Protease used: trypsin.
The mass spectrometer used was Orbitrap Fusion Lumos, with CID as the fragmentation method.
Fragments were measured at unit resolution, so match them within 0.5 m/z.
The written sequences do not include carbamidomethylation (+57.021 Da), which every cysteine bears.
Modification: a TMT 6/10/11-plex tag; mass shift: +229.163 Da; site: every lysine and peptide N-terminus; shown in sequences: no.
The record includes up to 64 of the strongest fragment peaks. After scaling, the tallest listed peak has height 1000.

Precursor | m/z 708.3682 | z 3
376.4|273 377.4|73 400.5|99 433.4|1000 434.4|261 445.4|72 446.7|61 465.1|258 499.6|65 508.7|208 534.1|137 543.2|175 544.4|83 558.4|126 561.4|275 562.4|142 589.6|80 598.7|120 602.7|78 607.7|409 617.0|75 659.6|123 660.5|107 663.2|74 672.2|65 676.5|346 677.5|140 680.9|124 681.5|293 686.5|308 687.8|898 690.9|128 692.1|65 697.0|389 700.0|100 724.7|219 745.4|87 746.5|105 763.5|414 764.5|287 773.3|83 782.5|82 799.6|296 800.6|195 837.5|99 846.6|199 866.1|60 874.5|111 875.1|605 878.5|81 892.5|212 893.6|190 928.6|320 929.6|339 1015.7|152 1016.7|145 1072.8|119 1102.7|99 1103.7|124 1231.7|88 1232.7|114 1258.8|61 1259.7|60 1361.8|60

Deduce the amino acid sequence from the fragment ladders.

Neutral precursor mass: 2122.083 Da, from m/z 708.3682 at charge 3+.

y ions: C-terminus first, starting mass water plus a proton (19.018):
y1 376.4: +357.4 = K(+229.16)
y2 433.4: +57.0 = G
y3 561.4: +128.0 = Q
y4 676.5: +115.1 = D
y5 763.5: +87.0 = S
y6 892.5: +129.0 = E
Going from the last y ion to the whole peptide (MH+): 1230.6 = an open gap

Starting from a proton (1.007), the b series reads from the N-terminus:
b(n) 445.4: +444.4 = tentatively N + T, or Q + S, after taking off the terminal +229.16, order unknown
b(n) 558.4: +113.0 = L/I
b(n) 686.5: +128.1 = Q
b(n) 799.6: +113.1 = L/I
b(n) 928.6: +129.0 = E
b(n) 1015.7: +87.1 = S
b(n) 1102.7: +87.0 = S
b(n) 1231.7: +129.0 = E

The steps fix [444.4 Da]LQLESSEESDQGK, where a mass stands for residues that they leave open. Leu and Ile weigh the same, so both are written L.

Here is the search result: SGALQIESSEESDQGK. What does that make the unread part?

Gap 444.4 -> [TMT6plex]-SGA (444.254)
Its calculated mass is 2122.080 Da, and the precursor gives 2122.083.

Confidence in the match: high, 99%
Marked peaks: 376.4 [y1] | 377.4 [y1 isotope] | 400.5 [b6^2] | 433.4 [y2] | 434.4 [y2 isotope] | 445.4 [b3] | 446.7 [y6^2] | 465.1 [b7^2] | 499.6 [b8-H2O^2] | 508.7 [b8^2] | 558.4 [b4] | 561.4 [y3] | 589.6 [y9-H2O^2] | 598.7 [y9^2] | 607.7 [b10-H2O^2] | 663.2 [y10^2] | 676.5 [y4] | 677.5 [y4 isotope] | 680.9 [b11^2] | 686.5 [b5] | 724.7 [b12^2] | 746.5 [y5-NH3] | 763.5 [y5] | 799.6 [b6] | 800.6 [b6 isotope] | 874.5 [b15^2 or y6-H2O] | 892.5 [y6] | 928.6 [b7] | 1015.7 [b8] | 1102.7 [b9] | 1231.7 [b10]